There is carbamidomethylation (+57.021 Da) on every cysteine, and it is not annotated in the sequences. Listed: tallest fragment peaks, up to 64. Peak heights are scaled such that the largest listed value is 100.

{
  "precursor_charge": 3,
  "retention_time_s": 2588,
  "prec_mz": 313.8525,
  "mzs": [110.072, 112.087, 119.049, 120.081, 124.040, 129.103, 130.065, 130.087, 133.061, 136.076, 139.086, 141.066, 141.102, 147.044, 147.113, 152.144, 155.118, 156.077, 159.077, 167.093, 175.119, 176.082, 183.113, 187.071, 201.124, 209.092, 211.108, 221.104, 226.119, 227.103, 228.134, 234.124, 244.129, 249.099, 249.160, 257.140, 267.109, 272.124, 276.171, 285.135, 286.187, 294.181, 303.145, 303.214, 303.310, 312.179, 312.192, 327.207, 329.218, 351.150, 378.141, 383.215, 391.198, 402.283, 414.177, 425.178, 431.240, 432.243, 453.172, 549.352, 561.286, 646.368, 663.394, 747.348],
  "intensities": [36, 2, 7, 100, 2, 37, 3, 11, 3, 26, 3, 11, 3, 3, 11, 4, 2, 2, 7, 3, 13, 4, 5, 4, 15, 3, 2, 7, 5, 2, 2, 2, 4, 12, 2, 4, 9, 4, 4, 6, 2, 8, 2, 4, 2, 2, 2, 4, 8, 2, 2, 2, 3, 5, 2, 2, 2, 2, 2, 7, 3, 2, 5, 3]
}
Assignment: LYGGRVFK
Match confidence: 90%
PTMs: none; Monoisotopic mass: 938.5338 Da; Precursor mass error: +2.0 ppm; Bond coverage: 4 of 7; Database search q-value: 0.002; Protein match: FERM and PDZ domain-containing protein 4 (Frmpd4, A2AFR3); Residues: 418-425
Fragment assignments:
imm R-NH3 112.087
imm F 120.081
y1-H2O+ 129.103
y1-NH3+ 130.087
imm Y 136.076
y1+ 147.113
a2+ 249.160
y2-H2O+ 276.171
y2+ 294.181
b4+ 391.198
y4+ 549.352
b6+ 646.368
y6+ 663.394

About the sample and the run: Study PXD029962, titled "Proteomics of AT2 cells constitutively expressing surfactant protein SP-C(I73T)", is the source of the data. Organism: Mus musculus. Sample conditions: strain: C57BL/6J; material: isolated lung alveolar type 2 cells; genotype: Sftpc I73T knock-in (I73T/CreERT). Digest: trypsin. MS2 spectra: HCD, acquired on Q Exactive HF.